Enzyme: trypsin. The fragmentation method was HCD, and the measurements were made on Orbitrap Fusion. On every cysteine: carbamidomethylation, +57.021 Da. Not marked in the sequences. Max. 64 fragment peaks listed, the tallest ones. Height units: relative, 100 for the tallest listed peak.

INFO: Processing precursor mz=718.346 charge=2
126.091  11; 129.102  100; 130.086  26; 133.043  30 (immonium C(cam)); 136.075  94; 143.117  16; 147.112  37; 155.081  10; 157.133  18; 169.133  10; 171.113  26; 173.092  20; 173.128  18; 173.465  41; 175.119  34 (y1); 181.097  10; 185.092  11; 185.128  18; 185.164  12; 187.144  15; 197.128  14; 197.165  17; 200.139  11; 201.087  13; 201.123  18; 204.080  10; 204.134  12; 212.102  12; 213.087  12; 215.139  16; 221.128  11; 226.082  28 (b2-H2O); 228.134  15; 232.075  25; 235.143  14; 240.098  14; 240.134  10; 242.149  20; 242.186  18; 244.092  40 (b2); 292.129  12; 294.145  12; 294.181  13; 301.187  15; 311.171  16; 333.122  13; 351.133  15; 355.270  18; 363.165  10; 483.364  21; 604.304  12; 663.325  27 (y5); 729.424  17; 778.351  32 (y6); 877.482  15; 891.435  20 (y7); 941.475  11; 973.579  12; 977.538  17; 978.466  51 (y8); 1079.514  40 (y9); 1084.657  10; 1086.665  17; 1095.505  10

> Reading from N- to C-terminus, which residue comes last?
R, that is, arginine.

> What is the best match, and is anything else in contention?
ENITSIDNCITR
How sure: very strong, 99%

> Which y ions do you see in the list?
y1, y5, y6, y7, y8 and y9.

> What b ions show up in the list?
b2.

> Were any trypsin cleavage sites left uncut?
No.

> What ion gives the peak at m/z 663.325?
The signal at m/z 663.325 corresponds to y5, namely the last 5 residues (NCITR), charge 1+.